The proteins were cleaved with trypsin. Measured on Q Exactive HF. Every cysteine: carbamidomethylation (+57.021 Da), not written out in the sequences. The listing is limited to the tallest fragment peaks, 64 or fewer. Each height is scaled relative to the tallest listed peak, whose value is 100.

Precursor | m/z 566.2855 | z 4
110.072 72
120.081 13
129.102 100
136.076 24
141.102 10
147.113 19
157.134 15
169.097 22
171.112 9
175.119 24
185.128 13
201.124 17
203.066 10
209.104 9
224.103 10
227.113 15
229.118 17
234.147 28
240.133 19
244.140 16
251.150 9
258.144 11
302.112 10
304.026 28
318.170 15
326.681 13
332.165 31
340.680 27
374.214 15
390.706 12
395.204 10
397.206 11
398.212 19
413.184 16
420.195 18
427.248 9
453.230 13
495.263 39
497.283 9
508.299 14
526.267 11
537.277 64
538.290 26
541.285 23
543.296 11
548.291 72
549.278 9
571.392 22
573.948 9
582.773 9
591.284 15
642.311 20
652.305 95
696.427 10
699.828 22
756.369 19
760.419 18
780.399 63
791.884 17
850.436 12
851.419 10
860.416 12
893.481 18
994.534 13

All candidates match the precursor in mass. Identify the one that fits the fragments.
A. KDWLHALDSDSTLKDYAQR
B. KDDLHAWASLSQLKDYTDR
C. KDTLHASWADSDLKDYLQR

Option A, KDWLHALDSDSTLKDYAQR.

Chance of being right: 99%
Fragment annotation: {"652.305": "y5", "110.072": "imm H", "537.277": "y4", "780.399": "y6", "332.165": "b5-NH3 2+", "340.680": "b5 2+", "175.119": "y1", "136.076": "imm Y", "541.285": "y9 2+", "699.828": "y12 2+", "642.311": "y11 2+", "756.369": "y13 2+", "893.481": "y7", "229.118": "int LD", "201.124": "int LD-CO", "791.884": "y14 2+", "413.184": "b3-NH3", "591.284": "b10 2+", "374.214": "y3", "157.134": "int AL-CO", "994.534": "y8", "185.128": "int AL", "860.416": "y15 2+", "390.706": "y6 2+", "543.296": "b4", "526.267": "b4-NH3", "302.112": "int DW", "203.066": "int DS", "851.419": "y15-H2O 2+", "251.150": "int LH", "209.104": "int HA", "582.773": "b10-NH3 2+", "573.948": "y15 3+"}